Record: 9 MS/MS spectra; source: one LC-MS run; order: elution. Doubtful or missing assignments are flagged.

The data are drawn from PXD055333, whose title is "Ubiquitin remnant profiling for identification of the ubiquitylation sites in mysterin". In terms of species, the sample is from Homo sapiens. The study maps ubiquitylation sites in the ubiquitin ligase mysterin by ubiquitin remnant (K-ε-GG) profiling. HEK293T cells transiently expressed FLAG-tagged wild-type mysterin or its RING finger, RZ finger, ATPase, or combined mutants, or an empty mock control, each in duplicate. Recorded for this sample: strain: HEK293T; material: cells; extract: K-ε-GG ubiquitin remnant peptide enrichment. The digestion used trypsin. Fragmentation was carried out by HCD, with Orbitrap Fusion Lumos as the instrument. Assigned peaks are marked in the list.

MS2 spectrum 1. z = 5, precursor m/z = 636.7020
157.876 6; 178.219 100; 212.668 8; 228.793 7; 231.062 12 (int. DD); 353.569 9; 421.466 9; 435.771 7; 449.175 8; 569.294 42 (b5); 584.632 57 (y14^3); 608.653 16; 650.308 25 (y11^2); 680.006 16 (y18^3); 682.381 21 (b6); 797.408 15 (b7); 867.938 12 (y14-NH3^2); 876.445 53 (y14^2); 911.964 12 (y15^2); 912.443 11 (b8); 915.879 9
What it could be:
- KPEDVLDDDDAGSAPLK(gg)SSGQHQNDK(gg)GK | 0.30
Measured neutral mass: 3178.474 Da

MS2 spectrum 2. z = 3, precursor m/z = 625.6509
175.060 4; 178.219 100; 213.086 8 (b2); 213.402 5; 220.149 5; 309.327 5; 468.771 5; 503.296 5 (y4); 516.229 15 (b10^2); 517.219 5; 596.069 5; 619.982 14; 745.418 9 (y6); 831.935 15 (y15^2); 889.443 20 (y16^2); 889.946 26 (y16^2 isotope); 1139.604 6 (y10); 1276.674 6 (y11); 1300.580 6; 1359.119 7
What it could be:
- PDSGLEHSAHVLEK(gg)GGK | 0.90
Mods: a diglycine remnant of ubiquitin on K14; Chemical formula: C79H127N25O28; Error: +1.4 ppm; Measured neutral mass: 1873.931 Da

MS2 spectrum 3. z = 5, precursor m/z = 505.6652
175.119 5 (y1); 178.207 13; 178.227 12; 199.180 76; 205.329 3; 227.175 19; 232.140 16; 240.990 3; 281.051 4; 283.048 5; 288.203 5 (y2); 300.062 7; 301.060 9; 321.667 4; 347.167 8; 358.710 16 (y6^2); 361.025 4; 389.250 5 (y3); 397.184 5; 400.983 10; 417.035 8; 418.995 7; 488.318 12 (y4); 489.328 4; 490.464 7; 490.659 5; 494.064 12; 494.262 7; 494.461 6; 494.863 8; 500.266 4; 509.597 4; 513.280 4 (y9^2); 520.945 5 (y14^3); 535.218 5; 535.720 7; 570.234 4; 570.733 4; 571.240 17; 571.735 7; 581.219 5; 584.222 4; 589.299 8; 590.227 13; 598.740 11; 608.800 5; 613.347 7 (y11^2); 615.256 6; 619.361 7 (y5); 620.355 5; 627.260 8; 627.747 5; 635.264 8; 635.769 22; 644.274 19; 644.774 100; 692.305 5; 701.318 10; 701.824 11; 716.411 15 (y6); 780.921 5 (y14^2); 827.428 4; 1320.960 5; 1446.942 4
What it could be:
- K(gg)YSYGHLPTHSITAHPMVTIR via the M+1 peak | 0.90
Mods: a diglycine remnant of ubiquitin on K1; Chemical formula: C113H175N33O31S; Measured neutral mass: 2523.290 Da (M+1 peak)

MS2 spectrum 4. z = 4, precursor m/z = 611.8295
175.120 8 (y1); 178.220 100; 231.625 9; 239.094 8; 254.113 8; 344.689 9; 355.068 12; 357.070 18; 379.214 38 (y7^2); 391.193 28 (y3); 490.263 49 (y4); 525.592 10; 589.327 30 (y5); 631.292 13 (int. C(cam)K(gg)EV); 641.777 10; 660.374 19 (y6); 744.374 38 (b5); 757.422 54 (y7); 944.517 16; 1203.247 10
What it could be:
- LC(cam)K(gg)EVPNYK(gg)LITPAVVSER | 0.30
Measured neutral mass: 2443.289 Da

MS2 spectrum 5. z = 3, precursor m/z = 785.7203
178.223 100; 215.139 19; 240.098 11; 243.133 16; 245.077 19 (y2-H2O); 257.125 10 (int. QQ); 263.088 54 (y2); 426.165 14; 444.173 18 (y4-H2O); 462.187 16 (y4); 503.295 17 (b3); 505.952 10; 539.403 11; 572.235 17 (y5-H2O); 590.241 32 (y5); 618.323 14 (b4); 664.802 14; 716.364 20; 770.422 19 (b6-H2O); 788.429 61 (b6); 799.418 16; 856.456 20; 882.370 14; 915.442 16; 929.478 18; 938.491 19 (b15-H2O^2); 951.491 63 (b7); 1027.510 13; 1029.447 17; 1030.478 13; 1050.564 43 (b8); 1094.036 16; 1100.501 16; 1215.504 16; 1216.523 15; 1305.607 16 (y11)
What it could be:
- K(gg)FLDGIYVSEK(gg)GTVQQADE | 0.40
Measured neutral mass: 2354.139 Da

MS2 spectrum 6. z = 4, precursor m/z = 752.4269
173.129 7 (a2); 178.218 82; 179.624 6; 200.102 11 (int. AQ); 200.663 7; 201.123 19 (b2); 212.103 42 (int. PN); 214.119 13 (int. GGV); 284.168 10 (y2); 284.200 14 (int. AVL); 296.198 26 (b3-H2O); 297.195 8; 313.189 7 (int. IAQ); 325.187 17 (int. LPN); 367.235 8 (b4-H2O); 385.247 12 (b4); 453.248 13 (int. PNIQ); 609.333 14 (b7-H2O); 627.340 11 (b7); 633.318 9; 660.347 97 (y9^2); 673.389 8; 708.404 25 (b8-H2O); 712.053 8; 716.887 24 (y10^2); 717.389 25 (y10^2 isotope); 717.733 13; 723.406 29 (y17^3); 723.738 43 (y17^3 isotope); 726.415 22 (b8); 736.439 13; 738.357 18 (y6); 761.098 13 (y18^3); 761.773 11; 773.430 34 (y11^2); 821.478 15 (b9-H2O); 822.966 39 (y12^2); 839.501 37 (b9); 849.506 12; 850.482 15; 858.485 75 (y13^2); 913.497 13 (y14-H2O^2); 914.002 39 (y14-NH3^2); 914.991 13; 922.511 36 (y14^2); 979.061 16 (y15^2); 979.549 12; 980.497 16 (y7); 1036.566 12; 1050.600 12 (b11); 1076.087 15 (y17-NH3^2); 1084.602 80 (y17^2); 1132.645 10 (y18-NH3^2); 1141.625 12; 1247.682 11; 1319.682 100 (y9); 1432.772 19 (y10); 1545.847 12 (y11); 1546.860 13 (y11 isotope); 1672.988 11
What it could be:
- VTIAQGGVLPNIQAVLLPK(gg)K(gg)TESHHK | 0.90
Mods: a diglycine remnant of ubiquitin on K19 and a diglycine remnant of ubiquitin on K20; Chemical formula: C133H224N40O39; Error: +0.4 ppm; Measured neutral mass: 3005.678 Da

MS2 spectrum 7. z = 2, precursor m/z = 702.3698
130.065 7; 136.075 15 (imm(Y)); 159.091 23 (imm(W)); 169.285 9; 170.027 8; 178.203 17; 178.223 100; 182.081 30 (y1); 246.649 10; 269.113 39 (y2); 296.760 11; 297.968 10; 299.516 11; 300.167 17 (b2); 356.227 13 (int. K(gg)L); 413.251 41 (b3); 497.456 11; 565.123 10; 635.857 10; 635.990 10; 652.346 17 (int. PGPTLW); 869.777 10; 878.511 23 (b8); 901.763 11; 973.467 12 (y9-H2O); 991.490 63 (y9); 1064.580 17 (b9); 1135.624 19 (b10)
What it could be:
- GK(gg)LPGPTLWASY | 0.99
Mods: a diglycine remnant of ubiquitin on K2; Chemical formula: C66H98N16O18; Error: +0.4 ppm; Measured neutral mass: 1402.725 Da

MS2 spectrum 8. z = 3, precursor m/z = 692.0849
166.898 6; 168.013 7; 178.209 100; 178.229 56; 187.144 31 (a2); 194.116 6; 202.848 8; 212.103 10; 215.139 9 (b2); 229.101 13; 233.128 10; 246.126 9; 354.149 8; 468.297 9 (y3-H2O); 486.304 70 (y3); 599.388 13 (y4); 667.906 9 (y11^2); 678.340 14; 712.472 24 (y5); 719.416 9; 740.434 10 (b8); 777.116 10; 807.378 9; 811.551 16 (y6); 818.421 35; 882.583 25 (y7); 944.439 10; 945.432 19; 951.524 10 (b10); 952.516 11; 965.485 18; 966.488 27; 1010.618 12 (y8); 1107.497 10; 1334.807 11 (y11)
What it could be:
- TIAQGGVLPNIQAVLLPK(gg)K | 0.95
Mods: a diglycine remnant of ubiquitin on K18; Chemical formula: C94H164N26O26; Error: +0.9 ppm; Measured neutral mass: 2073.233 Da

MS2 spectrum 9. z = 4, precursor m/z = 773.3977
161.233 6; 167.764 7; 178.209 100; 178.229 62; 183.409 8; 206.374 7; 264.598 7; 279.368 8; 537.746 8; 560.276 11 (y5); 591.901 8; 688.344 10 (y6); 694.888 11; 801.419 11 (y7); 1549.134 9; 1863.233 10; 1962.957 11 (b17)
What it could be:
- ATKVGK(gg)DELFALEQSC(cam)AQVVLQAANER via the M+1 peak | 0.35
- ATK(gg)VGKDELFALEQSC(cam)AQVVLQAANER via the M+1 peak | 0.25
The fragments leave the site open.
Measured neutral mass: 3089.562 Da (M+1 peak)